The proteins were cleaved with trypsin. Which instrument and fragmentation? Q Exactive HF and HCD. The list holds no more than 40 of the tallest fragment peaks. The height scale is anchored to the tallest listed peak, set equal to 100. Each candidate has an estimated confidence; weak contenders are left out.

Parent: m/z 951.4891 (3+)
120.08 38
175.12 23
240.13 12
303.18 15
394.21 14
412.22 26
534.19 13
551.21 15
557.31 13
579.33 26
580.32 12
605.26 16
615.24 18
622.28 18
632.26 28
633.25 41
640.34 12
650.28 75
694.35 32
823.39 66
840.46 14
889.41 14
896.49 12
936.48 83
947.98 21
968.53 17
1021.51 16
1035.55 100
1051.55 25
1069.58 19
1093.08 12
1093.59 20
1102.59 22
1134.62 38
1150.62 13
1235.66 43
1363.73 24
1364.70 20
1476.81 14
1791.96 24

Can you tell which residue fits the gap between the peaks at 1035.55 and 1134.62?
It works out to 99.07, which fits valine (V) (residue mass 99.07).

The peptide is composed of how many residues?
A total of 26 residues.

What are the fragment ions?
175.12 y1, 303.18 y2, 579.33 y4, 694.35 y5, 823.39 y6, 936.48 y7, 1035.55 y8, 1134.62 y9, 1235.66 y10, 1363.73 y11, 1476.81 y12, 1791.96 y15, 896.49 y15 2+, 551.21 b5, 650.28 b6, 889.41 b9, 1093.08 y20-H2O 2+, 1093.59 y20-NH3 2+, 534.19 b5-NH3, 632.26 b6-H2O, 633.25 b6-NH3, 622.28 a6, 240.13 int(PAA), 412.22 int(PAAAT), 557.31 int(PAFLQ), 120.08 F immonium

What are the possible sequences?
- SFSDNVPAAATPAFLQTVVLEDYLQR (0.99)

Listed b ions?
b5, b6 and b9.